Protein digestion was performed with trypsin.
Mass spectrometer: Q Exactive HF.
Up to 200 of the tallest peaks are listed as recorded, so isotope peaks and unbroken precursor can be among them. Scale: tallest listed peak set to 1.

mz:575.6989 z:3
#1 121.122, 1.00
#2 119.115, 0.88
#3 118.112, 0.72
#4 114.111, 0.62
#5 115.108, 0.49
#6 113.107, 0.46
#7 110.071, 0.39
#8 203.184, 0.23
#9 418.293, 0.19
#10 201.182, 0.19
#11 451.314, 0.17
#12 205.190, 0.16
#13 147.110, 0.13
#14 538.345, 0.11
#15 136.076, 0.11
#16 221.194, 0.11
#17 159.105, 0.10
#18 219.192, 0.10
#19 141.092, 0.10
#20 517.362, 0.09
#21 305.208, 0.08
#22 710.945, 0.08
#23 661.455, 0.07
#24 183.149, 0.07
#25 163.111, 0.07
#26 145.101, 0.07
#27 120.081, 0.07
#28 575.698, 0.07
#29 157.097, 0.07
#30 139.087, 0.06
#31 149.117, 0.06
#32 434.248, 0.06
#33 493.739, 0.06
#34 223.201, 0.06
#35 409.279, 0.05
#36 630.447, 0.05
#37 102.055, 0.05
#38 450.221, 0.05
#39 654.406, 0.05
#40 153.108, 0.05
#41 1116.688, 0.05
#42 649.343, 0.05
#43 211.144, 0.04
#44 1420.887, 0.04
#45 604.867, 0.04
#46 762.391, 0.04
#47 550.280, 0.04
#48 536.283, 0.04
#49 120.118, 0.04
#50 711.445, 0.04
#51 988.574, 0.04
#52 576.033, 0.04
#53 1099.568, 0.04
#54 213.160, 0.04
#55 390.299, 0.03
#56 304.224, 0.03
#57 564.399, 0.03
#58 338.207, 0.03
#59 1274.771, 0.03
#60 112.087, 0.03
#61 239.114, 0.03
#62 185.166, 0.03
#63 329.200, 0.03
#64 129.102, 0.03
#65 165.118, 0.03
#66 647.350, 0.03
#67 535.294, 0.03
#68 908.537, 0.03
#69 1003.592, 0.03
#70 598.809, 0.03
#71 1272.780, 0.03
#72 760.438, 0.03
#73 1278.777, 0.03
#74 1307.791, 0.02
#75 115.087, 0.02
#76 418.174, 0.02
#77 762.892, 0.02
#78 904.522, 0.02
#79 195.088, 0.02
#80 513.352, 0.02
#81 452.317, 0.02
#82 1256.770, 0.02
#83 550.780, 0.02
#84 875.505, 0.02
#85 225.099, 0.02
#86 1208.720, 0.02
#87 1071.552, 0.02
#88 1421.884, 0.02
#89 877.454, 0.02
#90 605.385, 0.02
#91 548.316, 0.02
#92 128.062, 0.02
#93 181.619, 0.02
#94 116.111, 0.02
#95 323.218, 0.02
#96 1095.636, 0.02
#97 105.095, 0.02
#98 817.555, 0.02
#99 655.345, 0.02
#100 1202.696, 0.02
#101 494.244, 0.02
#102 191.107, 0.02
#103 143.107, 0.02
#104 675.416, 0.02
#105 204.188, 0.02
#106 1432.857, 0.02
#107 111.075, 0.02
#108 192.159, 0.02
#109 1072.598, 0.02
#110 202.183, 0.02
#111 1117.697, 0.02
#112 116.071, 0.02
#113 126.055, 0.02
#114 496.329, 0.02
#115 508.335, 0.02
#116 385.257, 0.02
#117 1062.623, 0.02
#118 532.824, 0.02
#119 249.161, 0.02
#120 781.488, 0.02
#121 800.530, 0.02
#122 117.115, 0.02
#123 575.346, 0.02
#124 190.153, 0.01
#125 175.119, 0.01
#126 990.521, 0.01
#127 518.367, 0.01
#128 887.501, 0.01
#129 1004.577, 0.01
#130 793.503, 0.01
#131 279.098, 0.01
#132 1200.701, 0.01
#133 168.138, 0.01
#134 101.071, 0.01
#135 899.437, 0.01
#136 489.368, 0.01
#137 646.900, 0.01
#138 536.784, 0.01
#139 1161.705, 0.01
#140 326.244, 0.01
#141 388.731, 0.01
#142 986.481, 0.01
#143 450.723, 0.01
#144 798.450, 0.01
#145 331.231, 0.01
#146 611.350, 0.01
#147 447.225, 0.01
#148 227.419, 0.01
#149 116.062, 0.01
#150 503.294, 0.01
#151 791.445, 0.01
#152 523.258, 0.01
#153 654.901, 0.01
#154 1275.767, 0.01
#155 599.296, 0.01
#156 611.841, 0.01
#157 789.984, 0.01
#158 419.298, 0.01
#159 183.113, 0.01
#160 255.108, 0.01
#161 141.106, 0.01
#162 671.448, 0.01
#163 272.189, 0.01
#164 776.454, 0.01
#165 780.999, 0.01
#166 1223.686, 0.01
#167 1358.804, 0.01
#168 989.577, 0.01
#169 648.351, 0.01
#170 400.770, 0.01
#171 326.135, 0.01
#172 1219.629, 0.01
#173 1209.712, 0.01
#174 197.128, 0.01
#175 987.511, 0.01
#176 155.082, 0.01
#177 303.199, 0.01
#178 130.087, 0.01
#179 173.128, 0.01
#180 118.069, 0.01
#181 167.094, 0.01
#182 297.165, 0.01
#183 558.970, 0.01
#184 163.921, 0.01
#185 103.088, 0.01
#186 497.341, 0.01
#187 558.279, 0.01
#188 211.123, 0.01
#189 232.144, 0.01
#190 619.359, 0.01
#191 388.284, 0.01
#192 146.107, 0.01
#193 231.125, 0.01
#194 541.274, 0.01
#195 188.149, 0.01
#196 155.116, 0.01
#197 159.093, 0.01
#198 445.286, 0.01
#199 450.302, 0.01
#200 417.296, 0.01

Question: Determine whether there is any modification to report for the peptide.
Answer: Yes. Modification entry: an iTRAQ 8-plex tag on the N-terminus and an iTRAQ 8-plex tag on K9.

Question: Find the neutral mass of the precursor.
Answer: The m/z less the proton mass (1.00728), all multiplied by 3, is 1724.075 Da.

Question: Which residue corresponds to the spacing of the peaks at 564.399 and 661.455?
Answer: That is a gap of 97.056, so it matches proline (P) (residue mass 97.053).

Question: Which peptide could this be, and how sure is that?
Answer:
- [+304.2054]-LVLYDRPLK[+304.2054] (confidence 0.99)

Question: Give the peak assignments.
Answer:
m/z 451.314: y1
m/z 564.399: y2
m/z 661.455: y3
m/z 331.231: y3(2+)
m/z 817.555: y4
m/z 409.279: y4(2+)
m/z 1095.636: y6
m/z 548.316: y6(2+)
m/z 1208.720: y7
m/z 604.867: y7(2+)
m/z 1307.791: y8
m/z 654.406: y8(2+)
m/z 418.293: b1
m/z 517.362: b2
m/z 630.447: b3
m/z 793.503: b4
m/z 908.537: b5
m/z 532.824: b6(2+)
m/z 1161.705: b7
m/z 1274.771: b8
m/z 800.530: y4-NH3
m/z 400.770: y4-NH3(2+)
m/z 1256.770: b8-H2O
m/z 390.299: a1
m/z 489.368: a2
m/z 575.698: parent(3+)
m/z 112.087: imm. R-NH3
m/z 136.076: imm. Y
m/z 305.208: tag ion
m/z 113.107: reporter
m/z 114.111: reporter
m/z 115.108: reporter
m/z 116.111: reporter
m/z 117.115: reporter
m/z 118.112: reporter
m/z 119.115: reporter
m/z 120.118: reporter
m/z 121.122: reporter
m/z 419.298: b1 13C
m/z 452.317: y1 13C
m/z 518.367: b2 13C
m/z 576.033: parent(3+) 13C
m/z 1275.767: b8 13C

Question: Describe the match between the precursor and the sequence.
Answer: A theoretical m/z of 575.7009 puts the error at -3.5 ppm.

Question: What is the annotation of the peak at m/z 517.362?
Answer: Identity of m/z 517.362: b2 - the first 2 residues (LV), charge 1+.

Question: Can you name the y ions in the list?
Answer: y1, y2, y3, y4, y6, y7 and y8.

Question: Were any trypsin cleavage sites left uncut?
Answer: None were missed.